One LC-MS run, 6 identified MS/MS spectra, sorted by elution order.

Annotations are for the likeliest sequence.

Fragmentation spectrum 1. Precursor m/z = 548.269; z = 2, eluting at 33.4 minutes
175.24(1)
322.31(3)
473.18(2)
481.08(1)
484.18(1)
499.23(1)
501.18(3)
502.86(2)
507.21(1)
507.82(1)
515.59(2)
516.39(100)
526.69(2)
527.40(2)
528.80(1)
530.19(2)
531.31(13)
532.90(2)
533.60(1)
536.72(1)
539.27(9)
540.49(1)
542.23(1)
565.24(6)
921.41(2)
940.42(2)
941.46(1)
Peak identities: 531.31 [b3], 539.27 [prec-H2O^2+], 565.24 [y4], 921.41 [b6]
Candidates:
1. [TMT6plex]-SVDNM[Oxidation]ER [high, 90%]
PTMs: a TMT 6/10/11-plex tag on the N-terminus and oxidation on M5
Theoretical neutral mass: 1094.5229 Da
Cleavages seen: 2 of 6
Source protein: Ubiquitinconjugating enzyme subfamily protein (PAPYR_6789, A0ABQ8UK41)

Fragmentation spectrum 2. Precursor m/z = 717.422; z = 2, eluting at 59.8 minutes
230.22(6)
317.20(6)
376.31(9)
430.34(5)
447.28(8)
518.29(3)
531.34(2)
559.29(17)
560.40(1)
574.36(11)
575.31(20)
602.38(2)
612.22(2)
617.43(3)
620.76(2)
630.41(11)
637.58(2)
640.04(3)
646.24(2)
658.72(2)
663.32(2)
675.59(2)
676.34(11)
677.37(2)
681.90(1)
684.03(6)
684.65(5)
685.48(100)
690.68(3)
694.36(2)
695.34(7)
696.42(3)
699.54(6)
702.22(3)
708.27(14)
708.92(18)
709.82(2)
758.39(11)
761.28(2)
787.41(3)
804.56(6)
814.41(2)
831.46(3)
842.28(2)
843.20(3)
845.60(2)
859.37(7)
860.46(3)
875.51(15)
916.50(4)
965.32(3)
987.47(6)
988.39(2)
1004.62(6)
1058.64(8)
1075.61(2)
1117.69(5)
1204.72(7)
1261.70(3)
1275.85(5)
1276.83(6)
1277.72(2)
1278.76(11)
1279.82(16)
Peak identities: 317.20 [b1], 376.31 [y1], 447.28 [y2], 518.29 [y3], 531.34 [a3], 559.29 [b3], 560.40 [b3 13C], 575.31 [y4], 602.38 [a4], 630.41 [b4], 676.34 [y5], 677.37 [y5 13C], 708.27 [prec-H2O^2+], 758.39 [b5], 787.41 [y6-NH3], 804.56 [y6], 831.46 [a6], 859.37 [b6], 860.46 [b6 13C], 875.51 [y7], 916.50 [b7], 1004.62 [y8], 1058.64 [b9], 1117.69 [y9]
Candidates:
1. [TMT6plex]-SLEAQTGAAK[TMT6plex] [very high, 99%]
PTMs: a TMT 6/10/11-plex tag on the N-terminus and a TMT 6/10/11-plex tag on K10
Theoretical neutral mass: 1432.8291 Da
Cleavages seen: 9 of 9
Source protein: Narbonolide/10-deoxymethynolide synthase PikA1 (PAPYR_8948, A0ABQ8U9J5)

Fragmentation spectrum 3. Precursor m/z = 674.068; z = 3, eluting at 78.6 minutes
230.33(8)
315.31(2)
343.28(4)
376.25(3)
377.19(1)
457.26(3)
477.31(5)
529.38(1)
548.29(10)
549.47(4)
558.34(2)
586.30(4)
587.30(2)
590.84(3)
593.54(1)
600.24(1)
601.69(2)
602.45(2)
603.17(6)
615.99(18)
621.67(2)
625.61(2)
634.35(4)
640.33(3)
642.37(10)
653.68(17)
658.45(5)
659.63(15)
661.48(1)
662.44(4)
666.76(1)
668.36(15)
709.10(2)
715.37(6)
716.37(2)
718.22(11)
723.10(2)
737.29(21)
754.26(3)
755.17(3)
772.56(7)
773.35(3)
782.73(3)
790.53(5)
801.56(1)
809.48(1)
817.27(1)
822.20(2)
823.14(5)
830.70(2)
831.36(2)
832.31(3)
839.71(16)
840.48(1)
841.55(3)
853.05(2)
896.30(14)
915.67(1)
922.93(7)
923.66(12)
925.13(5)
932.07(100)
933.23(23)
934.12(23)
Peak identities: 315.31 [a1], 343.28 [b1], 376.25 [y1], 377.19 [y1 13C], 457.26 [b2], 477.31 [y2], 548.29 [y3], 549.47 [y3 13C], 586.30 [b3], 587.30 [b3 13C], 603.17 [y7^2+], 615.99 [b7^2+], 653.68 [y8^2+], 668.36 [prec-H2O^3+], 715.37 [b4], 716.37 [b4 13C], 718.22 [y9^2+], 737.29 [b9^2+], 782.73 [y10^2+], 790.53 [y5], 823.14 [b11^2+], 839.71 [y11^2+]
Candidates:
1. [TMT6plex]-LNEETGK[TMT6plex]LEATK[TMT6plex] [very high, 99%]
PTMs: a TMT 6/10/11-plex tag on the N-terminus, a TMT 6/10/11-plex tag on K7 and a TMT 6/10/11-plex tag on K12
Theoretical neutral mass: 2019.1821 Da
Cleavages seen: 9 of 11
Source protein: UDP-N-acetylglucosamine--dolichyl-phosphate N-acetylglucosaminephosphotransferase (PAPYR_813, A0ABQ8UUJ2)

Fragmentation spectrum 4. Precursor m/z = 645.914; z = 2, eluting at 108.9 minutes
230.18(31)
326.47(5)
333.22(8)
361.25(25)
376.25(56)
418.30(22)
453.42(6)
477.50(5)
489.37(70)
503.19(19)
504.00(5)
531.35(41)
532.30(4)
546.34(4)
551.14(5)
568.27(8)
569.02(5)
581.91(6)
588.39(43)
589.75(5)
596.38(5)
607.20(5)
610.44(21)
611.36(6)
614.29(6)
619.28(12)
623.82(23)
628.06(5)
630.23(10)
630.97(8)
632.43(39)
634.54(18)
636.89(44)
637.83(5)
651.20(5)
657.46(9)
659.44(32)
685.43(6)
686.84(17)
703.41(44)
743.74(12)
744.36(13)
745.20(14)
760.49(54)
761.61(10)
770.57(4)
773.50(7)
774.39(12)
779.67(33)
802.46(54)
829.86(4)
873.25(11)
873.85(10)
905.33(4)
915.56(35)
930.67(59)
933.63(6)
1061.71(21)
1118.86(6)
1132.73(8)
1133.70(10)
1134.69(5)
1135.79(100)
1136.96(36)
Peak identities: 333.22 [a1], 361.25 [b1], 376.25 [y1], 418.30 [b2], 489.37 [y2], 503.19 [a3], 531.35 [b3], 532.30 [b3 13C], 588.39 [y3], 614.29 [b4-H2O], 632.43 [b4], 636.89 [prec-H2O^2+], 659.44 [y4], 685.43 [b5-H2O], 703.41 [b5], 760.49 [y5], 761.61 [y5 13C], 802.46 [b6], 915.56 [b7], 930.67 [y7]
Candidates:
1. [TMT6plex]-MGLTAVLK[TMT6plex] [very high, 99%]
PTMs: a TMT 6/10/11-plex tag on the N-terminus and a TMT 6/10/11-plex tag on K8
Theoretical neutral mass: 1289.8147 Da
Cleavages seen: 7 of 7
Source protein: Highly reducing polyketide synthase sdnO (PAPYR_8743, A0ABQ8UFG9)

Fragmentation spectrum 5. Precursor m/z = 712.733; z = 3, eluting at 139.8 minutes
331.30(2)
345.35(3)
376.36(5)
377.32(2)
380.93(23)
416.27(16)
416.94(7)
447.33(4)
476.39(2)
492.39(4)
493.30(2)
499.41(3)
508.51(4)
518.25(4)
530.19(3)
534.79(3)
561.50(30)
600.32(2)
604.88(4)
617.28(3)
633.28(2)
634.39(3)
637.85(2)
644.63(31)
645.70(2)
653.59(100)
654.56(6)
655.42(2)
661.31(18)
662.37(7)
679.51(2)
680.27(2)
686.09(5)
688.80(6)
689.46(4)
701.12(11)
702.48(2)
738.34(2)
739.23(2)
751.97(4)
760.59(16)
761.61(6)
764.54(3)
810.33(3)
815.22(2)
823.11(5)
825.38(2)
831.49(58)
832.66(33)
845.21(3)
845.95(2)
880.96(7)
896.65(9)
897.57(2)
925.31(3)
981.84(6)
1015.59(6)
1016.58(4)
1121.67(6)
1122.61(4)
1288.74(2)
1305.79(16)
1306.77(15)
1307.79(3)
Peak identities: 345.35 [y3], 380.93 [b5^2+], 416.27 [b6^2+], 476.39 [b2], 492.39 [y4], 561.50 [y10^2+], 604.88 [y11^2+], 644.63 [y12-H2O^2+], 653.59 [y12^2+], 661.31 [b4], 662.37 [b4 13C], 760.59 [b5], 761.61 [b5 13C], 896.65 [y8 or b15^2+], 1015.59 [b8], 1016.58 [b8 13C], 1121.67 [y10], 1122.61 [y10 13C], 1305.79 [y12], 1306.77 [y12 13C]
Candidates:
1. [TMT6plex]-FVGQVAPSPQGTFVFGLR [very high, 99%]
PTMs: a TMT 6/10/11-plex tag on the N-terminus
Theoretical neutral mass: 2135.1730 Da
Cleavages seen: 8 of 17
Source protein: Heat shock 70 kDa protein 14 (PAPYR_6858, A0ABQ8UEE5)

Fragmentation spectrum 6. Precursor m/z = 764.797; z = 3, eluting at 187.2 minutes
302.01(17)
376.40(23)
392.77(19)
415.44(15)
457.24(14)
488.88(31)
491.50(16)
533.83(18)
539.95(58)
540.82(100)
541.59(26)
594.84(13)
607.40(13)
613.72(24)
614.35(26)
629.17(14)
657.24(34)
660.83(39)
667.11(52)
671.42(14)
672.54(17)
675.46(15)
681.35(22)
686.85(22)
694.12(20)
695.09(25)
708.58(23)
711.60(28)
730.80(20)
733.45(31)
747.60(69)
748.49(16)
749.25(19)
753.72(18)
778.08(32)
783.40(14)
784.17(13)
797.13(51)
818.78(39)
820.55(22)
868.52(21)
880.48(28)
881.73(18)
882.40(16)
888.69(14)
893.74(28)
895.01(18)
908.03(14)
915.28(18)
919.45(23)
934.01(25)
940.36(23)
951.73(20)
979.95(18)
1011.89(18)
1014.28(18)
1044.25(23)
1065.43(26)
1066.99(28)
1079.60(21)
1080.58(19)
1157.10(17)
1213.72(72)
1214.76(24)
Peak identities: 540.82 [y8^2+], 607.40 [b8^2+], 613.72 [y9^2+], 657.24 [y4], 818.78 [b12^2+], 880.48 [b6], 1079.60 [y8], 1213.72 [b8], 1214.76 [b8 13C]
Candidates:
1. [TMT6plex]-VELLPVWFPDPLPALK[TMT6plex] [high, 90%]
PTMs: a TMT 6/10/11-plex tag on the N-terminus and a TMT 6/10/11-plex tag on K16
Theoretical neutral mass: 2291.3699 Da
Cleavages seen: 4 of 15
Source protein: F-box domain-containing protein (PAPYR_8922, A0ABQ8U9N6)

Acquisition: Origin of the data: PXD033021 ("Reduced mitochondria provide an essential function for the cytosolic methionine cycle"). This one is from Paratrimastix pyriformis. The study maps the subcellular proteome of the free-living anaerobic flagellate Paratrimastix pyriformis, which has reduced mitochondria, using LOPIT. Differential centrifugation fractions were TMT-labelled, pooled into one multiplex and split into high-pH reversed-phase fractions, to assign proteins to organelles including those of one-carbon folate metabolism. Recorded for this sample: material: cells; tmt channels: differential centrifugation subcellular fractions (LOPIT). The proteins had been digested by trypsin. Spectra from Orbitrap Fusion, fragmentation method CID. Fragment tolerance: 0.5 m/z.